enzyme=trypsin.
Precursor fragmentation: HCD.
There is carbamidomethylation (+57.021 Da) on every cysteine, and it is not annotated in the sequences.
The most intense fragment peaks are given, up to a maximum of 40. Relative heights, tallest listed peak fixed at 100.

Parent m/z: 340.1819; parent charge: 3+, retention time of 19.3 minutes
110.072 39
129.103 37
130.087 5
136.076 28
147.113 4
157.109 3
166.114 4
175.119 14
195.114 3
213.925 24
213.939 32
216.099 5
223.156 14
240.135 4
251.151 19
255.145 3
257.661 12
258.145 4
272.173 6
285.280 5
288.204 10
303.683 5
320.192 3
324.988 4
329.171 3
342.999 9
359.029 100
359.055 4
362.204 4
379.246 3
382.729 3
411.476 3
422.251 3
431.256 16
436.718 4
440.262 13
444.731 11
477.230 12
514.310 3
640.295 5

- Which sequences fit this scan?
    HLKYDSQK [confident]

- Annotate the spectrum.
  110.072: Imm-H, 129.103: y1-H2O, 130.087: y1-NH3, 136.076: Imm-Y, 147.113: y1, 223.156: a2, 251.151: b2, 258.145: y2-NH3, 329.171: b5^2, 362.204: y3, 379.246: b3, 436.718: b7^2, 477.230: y4, 640.295: y5

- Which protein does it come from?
  Dedicator of cytokinesis protein 10 (DOCK10, Q96BY6, Homo sapiens), residues 681 to 688; it is shared, with other genes numbering 1.

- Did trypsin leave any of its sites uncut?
  Cleavage was missed after K3, for a total of 1.